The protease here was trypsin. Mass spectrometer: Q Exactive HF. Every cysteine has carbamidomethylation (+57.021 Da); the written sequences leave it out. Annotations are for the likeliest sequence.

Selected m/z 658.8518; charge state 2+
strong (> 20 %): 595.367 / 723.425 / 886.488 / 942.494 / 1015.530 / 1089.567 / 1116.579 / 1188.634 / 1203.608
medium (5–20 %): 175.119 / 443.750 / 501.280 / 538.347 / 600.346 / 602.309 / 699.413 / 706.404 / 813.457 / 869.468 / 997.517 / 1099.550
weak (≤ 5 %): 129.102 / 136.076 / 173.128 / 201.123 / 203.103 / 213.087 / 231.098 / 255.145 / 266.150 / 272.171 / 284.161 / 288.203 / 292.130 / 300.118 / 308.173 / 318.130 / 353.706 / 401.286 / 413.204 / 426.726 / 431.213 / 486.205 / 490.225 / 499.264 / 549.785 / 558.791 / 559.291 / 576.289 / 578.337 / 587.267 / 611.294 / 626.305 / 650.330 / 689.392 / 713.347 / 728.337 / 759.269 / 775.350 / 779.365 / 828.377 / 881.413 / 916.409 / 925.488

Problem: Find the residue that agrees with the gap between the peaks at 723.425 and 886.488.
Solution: Spacing 163.063 -> tyrosine (Y), residue mass 163.063.

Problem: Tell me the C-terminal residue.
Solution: Arginine (R)

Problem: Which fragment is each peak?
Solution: [(175.12, "y1"), (288.20, "y2"), (401.29, "y3"), (538.35, "y4"), (595.37, "y5"), (723.43, "y6"), (886.49, "y7"), (443.75, "y7(2+)"), (1015.53, "y8"), (1116.58, "y9"), (558.79, "y9(2+)"), (1203.61, "y10"), (602.31, "y10(2+)"), (201.12, "b2"), (431.21, "b4"), (916.41, "b8"), (578.34, "y5-NH3"), (706.40, "y6-NH3"), (353.71, "y6-NH3(2+)"), (869.47, "y7-NH3"), (997.52, "y8-H2O"), (499.26, "y8-H2O(2+)"), (1099.55, "y9-NH3"), (549.79, "y9-H2O(2+)"), (284.16, "b3-H2O"), (413.20, "b4-H2O"), (173.13, "a2"), (203.10, "int(TE-CO)"), (213.09, "int(TE-H2O)"), (231.10, "int(TE)"), (292.13, "int(YQ)"), (300.12, "int(STE-H2O)"), (308.17, "int(GHI)"), (318.13, "int(STE)"), (136.08, "imm. Y"), (559.29, "y9(2+) M+1")]

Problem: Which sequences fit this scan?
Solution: LSTEYQGHIIR, probability 0.99